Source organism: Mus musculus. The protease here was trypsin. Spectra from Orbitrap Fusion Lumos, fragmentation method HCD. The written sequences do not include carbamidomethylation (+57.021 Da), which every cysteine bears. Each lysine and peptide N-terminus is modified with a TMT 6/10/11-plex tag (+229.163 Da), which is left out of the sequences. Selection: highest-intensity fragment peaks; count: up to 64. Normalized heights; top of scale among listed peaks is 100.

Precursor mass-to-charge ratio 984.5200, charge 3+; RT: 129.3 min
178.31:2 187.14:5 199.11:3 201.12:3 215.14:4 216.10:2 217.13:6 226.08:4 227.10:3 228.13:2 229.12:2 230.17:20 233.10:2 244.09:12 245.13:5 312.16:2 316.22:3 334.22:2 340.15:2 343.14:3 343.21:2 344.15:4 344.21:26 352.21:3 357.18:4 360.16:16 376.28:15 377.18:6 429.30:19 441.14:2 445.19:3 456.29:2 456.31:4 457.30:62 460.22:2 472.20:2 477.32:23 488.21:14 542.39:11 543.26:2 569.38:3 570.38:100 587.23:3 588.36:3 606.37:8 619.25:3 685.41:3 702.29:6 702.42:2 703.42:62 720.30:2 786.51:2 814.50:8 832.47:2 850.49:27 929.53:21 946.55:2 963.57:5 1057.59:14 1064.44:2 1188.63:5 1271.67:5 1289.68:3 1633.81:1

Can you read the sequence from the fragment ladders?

The precursor, m/z 984.5200 with charge state 3+, has neutral mass 2950.538 Da.

The y series goes from the C-terminus, and its starting value is water plus a proton (19.018):
y1 376.28: +357.26 = K(+229.16)
y2 477.32: +101.04 = T
y3 606.37: +129.05 = E
y4 703.42: +97.05 = P
y5 850.49: +147.07 = F
y6 963.57: +113.08 = L/I
Last y ion to MH+: 1987.98 = an unresolved gap

b-ion ladder, read starting at the N-terminus, from a single proton (1.007):
b1 344.21: +343.20 = N with the terminal +229.16
b2 457.30: +113.09 = L/I
b3 570.38: +113.08 = L/I
b5 814.50: +244.12 = perhaps F + P, or L/I + M (order unknown)
b6 929.53: +115.03 = D
b7 1057.59: +128.06 = Q
b8 1188.63: +131.04 = M
b9 1289.68: +101.05 = T

Given the precursor mass, the b ion at 1289.68 and the y ion at 963.57 break bonds that are 699.30 apart: an unresolved gap

Result: NLL<gap 244.12>DQMT<gap 699.30>LFPETK, incomplete where a mass is shown. Any L could be I.

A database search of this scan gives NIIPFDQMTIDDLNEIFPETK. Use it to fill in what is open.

PF weighs 244.121, for the gap of 244.12.
IDDLNE weighs 699.308, for the gap of 699.30.
Peptide mass: 2950.540 Da (calculated).

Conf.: 99%
Fragment ions: int TI-CO (187.14), int PE-CO (199.11), int ID-CO (201.12), int TI (215.14), int DQ-CO (216.10), int PF-CO (217.13), int PE (227.10), int LN (228.13), int ID (229.12), intact tag (230.17), int MT (233.10), int DQ (244.09), int PF (245.13), a1 (316.22), y4-H2O++ (343.21), int IDD (344.15), b1 (344.21), y4++ (352.21), int LNE (357.18), int PFD (360.16), y1 (376.28), a2 (429.30), int TIDD (445.19), b2 (457.30), int DLNE (472.20), y2 (477.32), int PFDQ (488.21), a3 (542.39), b3 (570.38), y3-H2O (588.36), y3 (606.37), int PFDQM (619.25), y4-H2O (685.41), y4 (703.42), int PFDQMT (720.30), a5 (786.51), b5 (814.50), y5-H2O (832.47), y5 (850.49), b6 (929.53), y6-NH3 (946.55), y6 (963.57), b7 (1057.59), b8 (1188.63), b9-H2O (1271.67), b9 (1289.68)